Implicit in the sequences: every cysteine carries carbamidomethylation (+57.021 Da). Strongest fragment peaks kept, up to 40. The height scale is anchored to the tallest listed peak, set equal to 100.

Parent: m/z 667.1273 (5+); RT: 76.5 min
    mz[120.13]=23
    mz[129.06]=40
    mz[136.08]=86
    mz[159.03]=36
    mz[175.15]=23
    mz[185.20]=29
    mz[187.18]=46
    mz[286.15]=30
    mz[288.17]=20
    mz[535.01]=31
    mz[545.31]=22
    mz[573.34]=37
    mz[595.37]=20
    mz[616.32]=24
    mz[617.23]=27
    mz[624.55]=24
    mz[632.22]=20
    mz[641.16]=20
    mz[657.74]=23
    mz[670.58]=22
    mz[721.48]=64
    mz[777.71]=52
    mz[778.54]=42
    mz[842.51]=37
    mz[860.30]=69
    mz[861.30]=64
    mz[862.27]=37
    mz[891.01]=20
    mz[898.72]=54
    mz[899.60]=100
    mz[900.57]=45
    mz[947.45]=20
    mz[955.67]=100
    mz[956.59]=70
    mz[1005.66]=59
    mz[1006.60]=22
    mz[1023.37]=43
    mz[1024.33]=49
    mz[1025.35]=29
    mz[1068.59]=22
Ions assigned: none made
Peptide matches: no reliable match

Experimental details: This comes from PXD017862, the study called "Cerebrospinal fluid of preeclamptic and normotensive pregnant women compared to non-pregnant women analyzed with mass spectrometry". The biological material was derived from Homo sapiens. Experimental condition: material: cerebrospinal fluid; clinical group: non-pregnant. Protease: trypsin. Acquisition: HCD on Orbitrap Fusion Lumos. Fragment masses are of low resolution, good to about 0.5 m/z.